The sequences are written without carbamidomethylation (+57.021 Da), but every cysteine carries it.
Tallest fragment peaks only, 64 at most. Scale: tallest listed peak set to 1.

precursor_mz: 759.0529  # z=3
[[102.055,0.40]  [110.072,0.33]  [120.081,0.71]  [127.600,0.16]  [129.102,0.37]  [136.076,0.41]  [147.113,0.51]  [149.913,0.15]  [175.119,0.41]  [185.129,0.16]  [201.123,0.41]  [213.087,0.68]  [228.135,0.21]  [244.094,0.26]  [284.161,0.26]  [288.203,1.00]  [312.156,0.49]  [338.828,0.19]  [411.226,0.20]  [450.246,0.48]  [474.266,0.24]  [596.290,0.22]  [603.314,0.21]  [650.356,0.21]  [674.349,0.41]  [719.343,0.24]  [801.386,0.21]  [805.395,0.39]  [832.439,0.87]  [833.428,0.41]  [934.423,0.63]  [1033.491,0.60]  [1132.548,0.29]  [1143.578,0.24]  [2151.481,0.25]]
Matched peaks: E immonium = 102.055 | H immonium = 110.072 | a(2) = 129.102 | y(1) = 175.119 | PD internal = 213.087 | y(2) = 288.203 | VPD internal = 312.156 | PDVV internal = 411.226 | b(5) = 450.246 | y(4) = 474.266 | y(5) = 603.314 | y(6) = 674.349 | b(8) = 719.343 | y(7) = 805.395 | b(9) = 832.439 | y(8) = 934.423 | y(9) = 1033.491 | y(10) = 1132.548 | b(12) = 1143.578
Assignment: VGHGVPDGIPDVVVEMAEADLR 0.99
Error: +2.4 ppm; Bond coverage: 12 of 21; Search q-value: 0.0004; Protein match: Stomatin-like protein 1 (STOML1, Q9UBI4); Stretches of unproven order: V1-V5, P6-G8, P10-V12, A19-D20

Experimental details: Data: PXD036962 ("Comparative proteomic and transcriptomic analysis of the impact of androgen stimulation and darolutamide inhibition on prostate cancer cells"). The sample was obtained from Homo sapiens. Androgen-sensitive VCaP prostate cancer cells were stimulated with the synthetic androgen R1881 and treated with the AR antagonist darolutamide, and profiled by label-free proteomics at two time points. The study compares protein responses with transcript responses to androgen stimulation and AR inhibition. Experimental condition: strain: VCaP; material: prostate cancer cell line. Digest: trypsin. Acquisition details: instrument Q Exactive Plus, fragmentation HCD.